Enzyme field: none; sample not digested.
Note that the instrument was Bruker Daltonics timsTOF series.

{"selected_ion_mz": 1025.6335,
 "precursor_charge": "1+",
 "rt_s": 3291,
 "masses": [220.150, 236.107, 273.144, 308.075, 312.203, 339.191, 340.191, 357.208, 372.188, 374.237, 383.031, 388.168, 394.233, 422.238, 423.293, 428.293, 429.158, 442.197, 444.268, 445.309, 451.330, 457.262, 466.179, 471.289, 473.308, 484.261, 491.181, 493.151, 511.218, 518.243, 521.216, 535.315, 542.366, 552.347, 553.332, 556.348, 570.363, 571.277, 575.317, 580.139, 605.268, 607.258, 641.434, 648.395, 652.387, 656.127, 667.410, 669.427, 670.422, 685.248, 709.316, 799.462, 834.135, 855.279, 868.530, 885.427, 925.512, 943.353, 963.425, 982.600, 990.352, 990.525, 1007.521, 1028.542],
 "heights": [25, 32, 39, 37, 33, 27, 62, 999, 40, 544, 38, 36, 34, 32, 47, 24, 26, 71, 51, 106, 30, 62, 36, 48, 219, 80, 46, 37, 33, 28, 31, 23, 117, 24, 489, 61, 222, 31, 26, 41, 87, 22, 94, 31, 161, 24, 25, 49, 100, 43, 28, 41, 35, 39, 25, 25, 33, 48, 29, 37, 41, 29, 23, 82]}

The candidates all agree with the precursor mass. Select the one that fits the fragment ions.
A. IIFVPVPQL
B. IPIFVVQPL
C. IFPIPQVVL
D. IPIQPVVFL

A; IIFVPVPQL. A count of matched b and y ions gives 8 for A, 4 for B, 1 for C and 1 for D.

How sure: 99%
Assignments:
357.21,y3
553.33,y5
652.39,y6
799.46,y7
374.24,b3
473.31,b4
570.36,b5
669.43,b6
552.35,b5-H2O
445.31,a4
542.37,a5
641.43,a6
422.24,int(PVPQ)